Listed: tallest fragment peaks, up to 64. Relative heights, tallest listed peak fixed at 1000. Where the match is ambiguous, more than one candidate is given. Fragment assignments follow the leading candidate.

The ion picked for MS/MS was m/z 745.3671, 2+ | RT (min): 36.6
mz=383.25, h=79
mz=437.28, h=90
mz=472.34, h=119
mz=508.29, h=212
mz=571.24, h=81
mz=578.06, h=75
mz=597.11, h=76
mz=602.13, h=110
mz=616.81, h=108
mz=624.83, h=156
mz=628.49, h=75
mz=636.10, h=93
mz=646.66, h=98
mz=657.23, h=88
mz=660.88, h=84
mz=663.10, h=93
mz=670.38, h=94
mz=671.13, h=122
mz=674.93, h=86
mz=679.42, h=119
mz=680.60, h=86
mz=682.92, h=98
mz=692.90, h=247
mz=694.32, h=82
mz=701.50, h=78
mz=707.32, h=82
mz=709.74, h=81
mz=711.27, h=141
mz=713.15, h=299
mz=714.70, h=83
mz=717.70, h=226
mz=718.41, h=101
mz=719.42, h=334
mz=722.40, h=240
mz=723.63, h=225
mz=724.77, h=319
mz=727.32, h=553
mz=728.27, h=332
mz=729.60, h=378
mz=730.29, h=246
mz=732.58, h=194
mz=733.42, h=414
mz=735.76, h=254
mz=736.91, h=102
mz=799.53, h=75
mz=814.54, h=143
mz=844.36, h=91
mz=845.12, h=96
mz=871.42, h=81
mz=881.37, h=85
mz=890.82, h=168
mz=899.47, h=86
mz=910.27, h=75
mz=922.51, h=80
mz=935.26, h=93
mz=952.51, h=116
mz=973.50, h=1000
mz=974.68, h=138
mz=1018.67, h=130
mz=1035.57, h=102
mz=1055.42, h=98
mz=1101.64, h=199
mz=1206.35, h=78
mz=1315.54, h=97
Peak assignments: 646.66 = y6, 973.50 = y9, 1101.64 = y10, 729.60 = b6, 844.36 = b7, 1315.54 = b12, 628.49 = y6-H2O, 701.50 = a6, 974.68 = y9 isotope
Rank 1: IQFKPDDGTTPDR
Certainty: 40%
Alternatives: none of these - 60%
Measured neutral mass: 1488.720 Da

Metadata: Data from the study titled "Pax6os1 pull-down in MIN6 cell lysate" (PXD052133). Origin (species): Mus musculus. RNA pull-down to identify proteins binding the lncRNA Pax6os1 in the mouse insulinoma beta cell line MIN6. In vitro transcribed aptamer-tagged Pax6os1 or a control Slc16a1 3' UTR RNA was incubated with heavy or light SILAC-labelled MIN6 lysates respectively, and the eluates were mixed and analysed in two replicate sets. Sample conditions: strain: MIN6; material: cell lysate; treatment: RNA pull-down; bait: Pax6os1 (heavy) mixed with Slc16a1 3' UTR control (light). Protein cleavage by trypsin. MS/MS on Orbitrap Fusion, fragmentation by CID. Expect fragment mass errors of up to 0.5 m/z.